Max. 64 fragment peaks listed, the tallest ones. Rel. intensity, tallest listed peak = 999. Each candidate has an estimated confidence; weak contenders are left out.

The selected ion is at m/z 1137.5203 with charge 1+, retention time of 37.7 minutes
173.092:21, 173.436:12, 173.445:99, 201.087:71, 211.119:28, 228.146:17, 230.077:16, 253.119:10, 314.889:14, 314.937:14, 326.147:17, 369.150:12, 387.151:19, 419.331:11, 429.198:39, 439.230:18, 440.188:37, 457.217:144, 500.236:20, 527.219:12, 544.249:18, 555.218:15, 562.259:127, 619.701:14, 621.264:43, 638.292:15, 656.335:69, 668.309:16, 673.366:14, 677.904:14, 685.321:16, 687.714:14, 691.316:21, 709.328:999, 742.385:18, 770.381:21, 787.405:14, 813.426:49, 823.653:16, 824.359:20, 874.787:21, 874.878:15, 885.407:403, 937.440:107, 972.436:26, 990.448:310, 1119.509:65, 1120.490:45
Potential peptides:
1. AEIDARNDSF - very strong
Mods: none
Intensity explained: 69%
Bond coverage: 8 of 9
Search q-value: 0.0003
From protein: Spectrin beta chain, non-erythrocytic 1 (SPTBN1, Q01082)
Explained peaks: 253.119 is y2 | 638.292 is y5 | 709.328 is y6 | 824.359 is y7 | 937.440 is y8 | 201.087 is b2 | 429.198 is b4 | 500.236 is b5 | 656.335 is b6 | 770.381 is b7 | 885.407 is b8 | 972.436 is b9 | 621.264 is y5-NH3 | 691.316 is y6-H2O | 173.092 is a2 | 742.385 is a7 | 1119.509 is p-H2O | 1120.490 is p-NH3 | 228.146 is AR internal | 230.077 is ND internal | 457.217 is DARN internal

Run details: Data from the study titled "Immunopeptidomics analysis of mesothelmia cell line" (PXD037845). Source species: Homo sapiens. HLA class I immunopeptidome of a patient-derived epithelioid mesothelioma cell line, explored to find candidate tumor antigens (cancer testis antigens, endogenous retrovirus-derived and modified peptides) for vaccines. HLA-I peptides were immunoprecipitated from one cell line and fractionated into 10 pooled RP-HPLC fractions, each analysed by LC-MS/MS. Protease digestion: not performed. Measured on Orbitrap Fusion.